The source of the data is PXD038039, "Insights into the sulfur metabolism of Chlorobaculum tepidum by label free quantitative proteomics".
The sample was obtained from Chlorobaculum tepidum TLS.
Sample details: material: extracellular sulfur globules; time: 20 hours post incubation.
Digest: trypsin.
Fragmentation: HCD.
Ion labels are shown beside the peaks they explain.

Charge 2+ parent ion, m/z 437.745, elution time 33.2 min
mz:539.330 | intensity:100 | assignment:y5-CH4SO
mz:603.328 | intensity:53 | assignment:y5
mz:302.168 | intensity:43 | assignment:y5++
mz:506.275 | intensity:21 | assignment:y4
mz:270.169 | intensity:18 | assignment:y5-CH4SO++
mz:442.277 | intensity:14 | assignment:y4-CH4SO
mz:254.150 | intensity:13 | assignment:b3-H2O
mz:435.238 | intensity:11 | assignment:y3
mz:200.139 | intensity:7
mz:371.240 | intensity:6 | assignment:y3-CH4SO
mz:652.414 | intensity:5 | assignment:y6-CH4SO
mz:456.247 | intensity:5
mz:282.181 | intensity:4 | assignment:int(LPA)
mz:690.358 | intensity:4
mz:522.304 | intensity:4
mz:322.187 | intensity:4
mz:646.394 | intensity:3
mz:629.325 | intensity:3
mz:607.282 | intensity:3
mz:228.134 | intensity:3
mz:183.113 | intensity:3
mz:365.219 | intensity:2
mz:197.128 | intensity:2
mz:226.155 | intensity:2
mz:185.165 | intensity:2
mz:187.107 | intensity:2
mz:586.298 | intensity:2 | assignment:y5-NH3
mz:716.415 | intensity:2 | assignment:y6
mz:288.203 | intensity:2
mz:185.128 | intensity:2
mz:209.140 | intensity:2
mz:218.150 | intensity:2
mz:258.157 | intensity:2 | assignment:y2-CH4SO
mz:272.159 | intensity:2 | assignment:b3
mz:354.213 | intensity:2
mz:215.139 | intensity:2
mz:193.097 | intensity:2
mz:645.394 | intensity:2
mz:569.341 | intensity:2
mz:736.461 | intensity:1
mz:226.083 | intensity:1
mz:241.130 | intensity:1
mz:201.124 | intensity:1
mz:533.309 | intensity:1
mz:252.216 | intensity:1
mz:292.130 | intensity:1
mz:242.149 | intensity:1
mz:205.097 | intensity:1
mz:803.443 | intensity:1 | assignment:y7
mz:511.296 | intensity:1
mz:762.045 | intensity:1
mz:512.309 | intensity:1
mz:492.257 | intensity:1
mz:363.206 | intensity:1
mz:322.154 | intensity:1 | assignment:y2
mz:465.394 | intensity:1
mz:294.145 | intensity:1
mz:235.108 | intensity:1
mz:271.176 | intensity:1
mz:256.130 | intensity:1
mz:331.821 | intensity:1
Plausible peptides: {"ASLPALM[+15.9949]R": "90%", "ASIPALM[+15.9949]R": "10%"}
PTMs: oxidation on M7
Molecular formula: C37H67N11O11S
Calculated monoisotopic mass: 873.4742 Da
Matched intensity: 77%
Bonds covered: 6 of 7
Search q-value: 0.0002
Residues whose order the peaks leave open: M7-R8